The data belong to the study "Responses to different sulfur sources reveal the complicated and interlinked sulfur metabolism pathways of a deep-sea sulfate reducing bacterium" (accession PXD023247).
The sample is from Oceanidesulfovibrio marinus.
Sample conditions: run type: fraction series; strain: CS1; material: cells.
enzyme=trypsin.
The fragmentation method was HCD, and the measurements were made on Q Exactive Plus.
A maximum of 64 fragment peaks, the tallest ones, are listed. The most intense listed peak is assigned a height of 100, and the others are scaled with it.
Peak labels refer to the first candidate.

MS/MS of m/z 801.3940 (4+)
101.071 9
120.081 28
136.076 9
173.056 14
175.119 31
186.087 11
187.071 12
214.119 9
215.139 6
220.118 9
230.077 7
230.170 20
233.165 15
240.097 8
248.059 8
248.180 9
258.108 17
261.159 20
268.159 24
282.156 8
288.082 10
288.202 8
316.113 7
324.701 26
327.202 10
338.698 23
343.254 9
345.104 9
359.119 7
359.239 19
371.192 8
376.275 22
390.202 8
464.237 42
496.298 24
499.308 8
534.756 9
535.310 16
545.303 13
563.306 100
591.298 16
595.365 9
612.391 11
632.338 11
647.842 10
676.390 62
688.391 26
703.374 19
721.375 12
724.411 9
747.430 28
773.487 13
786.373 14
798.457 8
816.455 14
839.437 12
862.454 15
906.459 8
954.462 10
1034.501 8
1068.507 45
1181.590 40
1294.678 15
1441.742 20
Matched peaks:
| m/z | ion |
|---|---|
| 175.119 | y1 |
| 288.202 | y2 |
| 359.239 | y3 |
| 496.298 | y4 |
| 595.365 | y5 |
| 724.411 | y6 |
| 839.437 | y7 |
| 954.462 | y8 |
| 1068.507 | y9 |
| 534.756 | y9^2 |
| 1181.590 | y10 |
| 591.298 | y10^2 |
| 1294.678 | y11 |
| 647.842 | y11^2 |
| 1441.742 | y12 |
| 721.375 | y12^2 |
| 906.459 | y15^2 |
| 464.237 | b2 |
| 563.306 | b3 |
| 676.390 | b4 |
| 747.430 | b5 |
| 862.454 | b6 |
| 1034.501 | b8 |
| 499.308 | b3-CH4SO |
| 612.391 | b4-CH4SO |
| 798.457 | b6-CH4SO |
| 535.310 | a3 |
| 173.056 | internal DG |
| 186.087 | internal GQ |
| 187.071 | internal AD |
| 230.077 | internal ND |
| 233.165 | internal IF-CO |
| 240.097 | internal QE-H2O |
| 258.108 | internal QE |
| 261.159 | internal IF |
| 288.082 | internal DGD |
| 345.104 | internal NDD |
| 359.119 | internal ADGD |
| 371.192 | internal QEI |
| 390.202 | internal EIF |
| 101.071 | immonium Q |
| 120.081 | immonium F |
| 230.170 | intact tag |
Suggested sequence: [TMT6plex]-SM[Oxidation]VIADGDGDGQQEIFIINDDEVHALR, 0.99
Mods: a TMT 6/10/11-plex tag on the N-terminus and oxidation on M2; Molecular formula: C133[13C]4H217N36[15N]O49S; Monoisotopic mass: 3201.5451 Da; Error: +0.6 ppm; Bond coverage: 19 of 26; Measured neutral mass: 3201.547 Da